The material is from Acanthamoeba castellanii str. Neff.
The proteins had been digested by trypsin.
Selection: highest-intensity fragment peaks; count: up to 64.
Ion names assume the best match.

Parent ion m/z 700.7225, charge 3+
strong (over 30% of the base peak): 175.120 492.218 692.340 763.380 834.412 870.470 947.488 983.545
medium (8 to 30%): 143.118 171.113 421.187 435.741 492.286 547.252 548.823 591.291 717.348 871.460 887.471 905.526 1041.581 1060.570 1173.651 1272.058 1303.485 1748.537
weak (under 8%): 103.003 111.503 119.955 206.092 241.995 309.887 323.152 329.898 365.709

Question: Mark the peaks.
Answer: 175.120 y(1)+ +R | 421.187 y(3)+ +MD | 492.218 y(4)+ +A | 591.291 y(5)+ +V | 692.340 y(6)+ +T | 763.380 y(7)+ +A | 834.412 y(8)+ +A | 947.488 y(9)+ +L | 1060.570 y(10)+ +I | 1173.651 y(11)+ +L | 171.113 b(2)+ +VA | 717.348 b(7)+ | 143.118 a(2)+ | 547.252 internal PTFSN

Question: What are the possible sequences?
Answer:
  VAPTFSNPLLILAATVAMDR [99%]

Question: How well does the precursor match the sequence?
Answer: With a calculated m/z of 700.7222, the error comes to +0.4 ppm.

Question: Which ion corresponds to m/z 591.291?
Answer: The peak at m/z 591.291 is y(5)+: the last 5 residues (VAMDR), charge 1+.